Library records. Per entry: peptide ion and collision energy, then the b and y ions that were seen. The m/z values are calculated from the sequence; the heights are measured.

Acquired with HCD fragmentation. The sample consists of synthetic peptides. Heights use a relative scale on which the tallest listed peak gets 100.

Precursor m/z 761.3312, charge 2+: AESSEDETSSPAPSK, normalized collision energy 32
    147.113 7 y(1)
    201.087 54 b(2)
    234.145 14 y(2)
    288.119 12 b(3)
    331.198 100 y(3)
    375.151 3 b(4)
    402.235 11 y(4)
    499.287 51 y(5)
    504.194 3 b(5)
    586.320 21 y(6)
    619.221 5 b(6)
    673.352 34 y(7)
    774.399 36 y(8)
    849.311 3 b(8)
    903.442 24 y(9)
    1018.469 44 y(10)
    1147.511 22 y(11)
    1234.543 19 y(12)
    1321.575 34 y(13)

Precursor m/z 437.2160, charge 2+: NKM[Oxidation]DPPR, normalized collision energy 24
    175.119 15 y(1)
    243.145 12 b(2)
    369.224 100 y(3)
    380.195 10 y(6)^2
    390.181 4 b(3)
    484.251 7 y(4)
    505.208 54 b(4)
    631.287 26 y(5)

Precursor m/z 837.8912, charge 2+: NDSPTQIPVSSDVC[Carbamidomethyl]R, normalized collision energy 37
    175.119 4 y(1)
    230.077 9 b(2)
    317.109 3 b(3)
    335.150 2 y(2)
    434.218 12 y(3)
    460.219 1 y(8)^2
    515.210 1 b(5)
    636.277 2 y(5)
    643.268 2 b(6)
    723.309 6 y(6)
    756.352 1 b(7)
    822.377 3 y(7)
    919.430 100 y(8)
    1032.514 12 y(9)
    1160.573 3 y(10)
    1261.620 3 y(11)
    1340.633 1 b(13)
    1358.673 6 y(12)
    1445.705 1 y(13)

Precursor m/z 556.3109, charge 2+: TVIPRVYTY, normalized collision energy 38
    182.081 13 y(1)
    201.123 49 b(2)
    283.129 5 y(2)
    314.207 1 b(3)
    567.361 2 b(5)
    666.430 2 b(6)
    701.362 4 y(5)
    798.414 100 y(6)
    829.493 3 b(7)
    911.499 52 y(7)
    930.541 2 b(8)
    1010.567 2 y(8)

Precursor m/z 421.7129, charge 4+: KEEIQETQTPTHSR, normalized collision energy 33
    175.119 73 y(1)
    200.109 5 y(3)^2
    250.632 6 y(4)^2
    258.145 11 b(2)
    262.151 18 y(2)
    299.159 31 y(5)^2
    309.826 2 y(8)^3
    349.683 21 y(6)^2
    387.187 37 b(3)
    399.210 23 y(3)
    433.221 8 y(11)^3
    464.236 11 y(8)^2
    476.236 14 y(12)^3
    500.258 51 y(4)
    500.271 51 b(4)
    528.757 5 y(9)^2
    597.310 100 y(5)
    628.330 9 b(5)
    649.328 17 y(11)^2
    698.358 30 y(6)
    713.850 20 y(12)^2
    826.417 5 y(7)

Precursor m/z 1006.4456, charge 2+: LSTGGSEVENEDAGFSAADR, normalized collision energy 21
    175.119 53 y(1)
    290.146 22 y(2)
    361.183 28 y(3)
    432.220 26 y(4)
    519.252 86 y(5)
    666.321 21 y(6)
    723.342 82 y(7)
    731.357 37 b(8)
    794.379 48 y(8)
    855.864 20 y(17)^2
    860.400 33 b(9)
    906.388 73 y(18)^2
    909.406 55 y(9)
    949.904 35 y(19)^2
    974.443 23 b(10)
    1038.449 34 y(10)
    1103.485 25 b(11)
    1152.492 67 y(11)
    1281.534 100 y(12)
    1380.603 65 y(13)
    1509.645 21 y(14)
    1596.677 26 y(15)

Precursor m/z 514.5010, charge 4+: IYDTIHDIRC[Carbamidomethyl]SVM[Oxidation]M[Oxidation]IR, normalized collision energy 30
    175.119 16 y(1)
    277.155 4 b(2)
    483.897 26 y(11)^3
    555.274 22 y(13)^3
    582.274 11 y(4)
    593.616 50 y(14)^3
    599.299 47 y(9)^2
    627.628 13 b(15)^3
    647.971 100 y(15)^3
    656.812 26 y(10)^2
    725.342 56 y(11)^2
    781.884 10 y(12)^2
    832.407 15 y(13)^2
    889.921 10 y(14)^2

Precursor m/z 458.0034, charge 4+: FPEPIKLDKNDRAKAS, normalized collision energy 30
    106.050 9 y(1)
    177.087 4 y(2)
    245.128 7 b(2)
    266.664 4 y(5)^2
    305.182 1 y(3)
    356.705 1 b(6)^2
    373.204 6 y(10)^3
    374.171 5 b(3)
    376.219 1 y(4)
    381.199 1 y(7)^2
    415.902 5 y(11)^3
    445.246 22 y(8)^2
    453.597 3 y(12)^3
    470.761 1 b(8)^2
    485.947 100 y(13)^3
    502.760 16 y(9)^2
    508.944 1 b(13)^3
    528.962 10 y(14)^3
    559.302 23 y(10)^2
    561.313 77 y(15)^3
    575.321 1 b(15)^3
    584.308 3 b(5)
    623.349 33 y(11)^2
    679.891 9 y(12)^2
    712.403 1 b(6)
    728.418 88 y(13)^2
    761.390 5 y(7)
    792.939 5 y(14)^2
    889.485 3 y(8)
    1004.512 3 y(9)
    1117.596 3 y(10)
    1245.691 1 y(11)